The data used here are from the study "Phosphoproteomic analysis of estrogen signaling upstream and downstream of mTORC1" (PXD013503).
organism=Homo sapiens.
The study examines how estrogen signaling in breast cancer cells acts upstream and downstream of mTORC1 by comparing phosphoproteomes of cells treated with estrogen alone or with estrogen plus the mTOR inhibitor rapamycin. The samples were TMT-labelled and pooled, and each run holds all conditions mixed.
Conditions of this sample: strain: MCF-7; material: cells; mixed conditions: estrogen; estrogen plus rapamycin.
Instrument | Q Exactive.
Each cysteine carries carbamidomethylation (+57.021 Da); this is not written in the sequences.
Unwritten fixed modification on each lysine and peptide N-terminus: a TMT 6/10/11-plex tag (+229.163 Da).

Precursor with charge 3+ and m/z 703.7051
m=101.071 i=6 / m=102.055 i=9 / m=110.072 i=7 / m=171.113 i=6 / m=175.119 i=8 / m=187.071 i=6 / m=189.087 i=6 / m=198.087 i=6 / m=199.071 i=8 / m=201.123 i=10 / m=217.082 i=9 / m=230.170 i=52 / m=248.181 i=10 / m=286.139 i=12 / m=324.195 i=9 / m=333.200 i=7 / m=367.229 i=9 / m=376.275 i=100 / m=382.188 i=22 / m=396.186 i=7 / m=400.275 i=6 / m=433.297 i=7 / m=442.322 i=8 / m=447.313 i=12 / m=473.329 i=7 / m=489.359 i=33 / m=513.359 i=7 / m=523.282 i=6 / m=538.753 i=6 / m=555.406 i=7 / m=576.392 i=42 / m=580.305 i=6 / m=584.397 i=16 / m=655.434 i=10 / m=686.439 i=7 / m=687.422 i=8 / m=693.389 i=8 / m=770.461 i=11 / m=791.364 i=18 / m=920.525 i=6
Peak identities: 376.275 = y1 | 489.359 = y2 | 576.392 = y3 | 920.525 = y6 | 367.229 = b1 | 791.364 = b5 | 396.186 = b5++ | 538.753 = b8++ | 686.439 = y4-H2O | 687.422 = y4-NH3 | 523.282 = b3-H3PO4 | 580.305 = b4-H3PO4 | 693.389 = b5-H3PO4 | 171.113 = int. GI | 187.071 = int. AD | 189.087 = int. SE-CO | 199.071 = int. SE-H2O | 201.123 = int. LS | 217.082 = int. SE | 286.139 = int. VAD | 101.071 = immonium Q | 102.055 = immonium E | 110.072 = immonium H | 230.170 = cleaved tag
What it could be:
* HSS[Phospho]GIVADLSEQSLK	about even, 55%
* HS[Phospho]SGIVADLSEQSLK	about even, 45%
Neutral mass: 2108.093 Da